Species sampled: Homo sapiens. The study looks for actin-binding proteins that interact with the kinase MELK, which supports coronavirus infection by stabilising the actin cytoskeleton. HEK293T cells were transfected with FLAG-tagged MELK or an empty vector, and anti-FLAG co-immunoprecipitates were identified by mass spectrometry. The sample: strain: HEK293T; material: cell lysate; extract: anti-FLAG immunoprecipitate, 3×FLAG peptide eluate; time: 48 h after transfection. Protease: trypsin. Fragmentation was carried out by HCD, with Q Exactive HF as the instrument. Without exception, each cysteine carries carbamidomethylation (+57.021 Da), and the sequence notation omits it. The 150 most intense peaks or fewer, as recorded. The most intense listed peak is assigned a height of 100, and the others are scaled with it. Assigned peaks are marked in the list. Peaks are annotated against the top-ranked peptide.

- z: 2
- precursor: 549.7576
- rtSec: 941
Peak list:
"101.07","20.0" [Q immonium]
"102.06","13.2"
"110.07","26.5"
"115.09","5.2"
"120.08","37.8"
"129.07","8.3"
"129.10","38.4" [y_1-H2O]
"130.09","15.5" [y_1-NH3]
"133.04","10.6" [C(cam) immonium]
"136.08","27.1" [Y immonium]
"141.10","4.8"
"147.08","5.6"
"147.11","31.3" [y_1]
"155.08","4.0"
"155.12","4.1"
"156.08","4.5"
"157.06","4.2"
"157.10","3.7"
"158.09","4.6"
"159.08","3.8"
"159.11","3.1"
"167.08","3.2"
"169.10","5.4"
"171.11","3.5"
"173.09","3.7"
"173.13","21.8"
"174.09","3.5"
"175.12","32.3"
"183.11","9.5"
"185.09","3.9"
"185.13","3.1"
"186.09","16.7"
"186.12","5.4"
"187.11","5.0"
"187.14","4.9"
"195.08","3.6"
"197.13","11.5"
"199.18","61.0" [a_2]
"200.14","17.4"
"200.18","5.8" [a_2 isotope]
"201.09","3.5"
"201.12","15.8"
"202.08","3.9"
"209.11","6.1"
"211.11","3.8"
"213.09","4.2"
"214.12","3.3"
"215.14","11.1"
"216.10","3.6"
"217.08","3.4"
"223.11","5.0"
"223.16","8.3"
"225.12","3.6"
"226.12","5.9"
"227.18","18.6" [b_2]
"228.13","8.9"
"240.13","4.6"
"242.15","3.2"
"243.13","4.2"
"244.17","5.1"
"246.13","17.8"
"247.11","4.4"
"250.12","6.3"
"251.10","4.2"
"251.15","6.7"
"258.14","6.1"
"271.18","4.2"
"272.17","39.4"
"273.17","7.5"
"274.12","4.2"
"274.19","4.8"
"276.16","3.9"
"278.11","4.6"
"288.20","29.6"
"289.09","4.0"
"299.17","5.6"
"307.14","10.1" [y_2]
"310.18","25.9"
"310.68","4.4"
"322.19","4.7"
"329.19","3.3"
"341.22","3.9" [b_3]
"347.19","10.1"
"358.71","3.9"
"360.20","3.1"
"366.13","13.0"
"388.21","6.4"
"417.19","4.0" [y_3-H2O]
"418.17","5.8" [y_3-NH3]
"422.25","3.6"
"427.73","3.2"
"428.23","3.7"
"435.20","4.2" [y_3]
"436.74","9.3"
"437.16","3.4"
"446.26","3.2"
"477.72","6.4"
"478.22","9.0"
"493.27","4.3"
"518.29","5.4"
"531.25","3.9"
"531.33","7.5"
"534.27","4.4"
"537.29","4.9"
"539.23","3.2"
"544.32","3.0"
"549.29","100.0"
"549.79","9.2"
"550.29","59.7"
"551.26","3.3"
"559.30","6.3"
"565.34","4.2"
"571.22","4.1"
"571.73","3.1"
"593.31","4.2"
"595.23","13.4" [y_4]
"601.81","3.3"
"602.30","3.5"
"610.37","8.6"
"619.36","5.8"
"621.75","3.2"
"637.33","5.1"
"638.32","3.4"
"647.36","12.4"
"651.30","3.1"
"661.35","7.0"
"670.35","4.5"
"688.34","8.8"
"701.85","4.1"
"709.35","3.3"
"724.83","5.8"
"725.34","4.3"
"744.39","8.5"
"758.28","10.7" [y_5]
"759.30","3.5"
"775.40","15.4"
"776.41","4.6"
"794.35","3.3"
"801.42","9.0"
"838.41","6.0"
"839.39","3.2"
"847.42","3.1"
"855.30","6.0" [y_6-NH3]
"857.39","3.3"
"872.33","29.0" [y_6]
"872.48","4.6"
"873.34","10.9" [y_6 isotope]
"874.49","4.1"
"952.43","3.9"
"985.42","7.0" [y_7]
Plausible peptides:
- LLNYCQCK, 0.99
Modifications: only the fixed ones
Cleavages seen: 7 of 7
From protein: AH receptor-interacting protein (AIP, O00170)
Position in protein: 234-241
Neutral mass: 1097.501 Da
Termini: one end was not made by the enzyme
Stretches of unproven order: none